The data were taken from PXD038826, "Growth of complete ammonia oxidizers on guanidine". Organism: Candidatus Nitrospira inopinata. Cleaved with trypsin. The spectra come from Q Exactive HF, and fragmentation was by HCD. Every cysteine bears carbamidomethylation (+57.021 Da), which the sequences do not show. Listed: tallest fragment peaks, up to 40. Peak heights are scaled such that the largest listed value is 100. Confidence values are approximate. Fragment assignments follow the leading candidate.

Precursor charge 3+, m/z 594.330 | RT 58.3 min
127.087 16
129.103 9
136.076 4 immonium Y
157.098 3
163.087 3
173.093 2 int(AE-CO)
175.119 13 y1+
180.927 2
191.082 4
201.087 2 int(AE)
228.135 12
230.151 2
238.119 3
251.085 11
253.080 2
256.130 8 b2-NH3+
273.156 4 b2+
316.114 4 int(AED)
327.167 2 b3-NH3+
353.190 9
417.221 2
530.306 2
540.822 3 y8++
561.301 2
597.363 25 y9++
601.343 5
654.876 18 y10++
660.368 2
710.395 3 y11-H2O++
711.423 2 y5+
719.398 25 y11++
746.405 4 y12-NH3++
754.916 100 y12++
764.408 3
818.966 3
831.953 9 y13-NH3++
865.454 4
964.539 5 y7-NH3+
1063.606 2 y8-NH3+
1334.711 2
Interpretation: TK(+43.01)AEDLVNRLFYLR - 55%; or (+43.01)-TKAEDLVNRLFYLR - 35%; or anything else - 10%
Taxon: Candidatus Nitrospira | Observed mass: 1779.968 Da